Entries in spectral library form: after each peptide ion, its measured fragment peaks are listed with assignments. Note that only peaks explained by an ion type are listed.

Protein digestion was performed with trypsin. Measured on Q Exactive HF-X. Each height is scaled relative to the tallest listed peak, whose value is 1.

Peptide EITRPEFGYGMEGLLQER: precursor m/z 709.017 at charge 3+
102.055;0.16 = a1 | 104.052;0.27 = immonium M | 120.080;0.28 = immonium F
136.075;0.76 = immonium Y | 175.118;0.31 = y1 | 215.138;0.33 = a2
304.160;0.15 = y2 | 415.190;0.09 = y3-17 | 432.218;0.35 = y3
545.302;0.53 = y4 | 575.774;0.09 = b10^2 | 658.389;0.15 = y5
715.405;1.00 = y6 | 826.432;0.14 = y7-18 | 844.447;0.61 = y7
912.457;0.17 = b8-18 | 913.445;0.11 = b8-17 | 930.463;0.39 = b8
941.963;0.15 = y16^2 | 975.482;0.15 = y8 | 1032.508;0.29 = y9
1093.521;0.11 = b9 | 1132.531;0.17 = b10-18 | 1150.539;0.39 = b10
Posterior probability: 99%

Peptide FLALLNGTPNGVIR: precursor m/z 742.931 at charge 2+
120.080;0.84 = immonium F | 175.118;0.71 = y1 | 233.164;0.68 = a2
261.158;0.79 = b2 | 332.196;0.96 = b3 | 655.387;0.61 = y6
813.453;0.59 = y8 | 927.500;1.00 = y9 | 1040.582;0.70 = y10
Posterior probability: 99%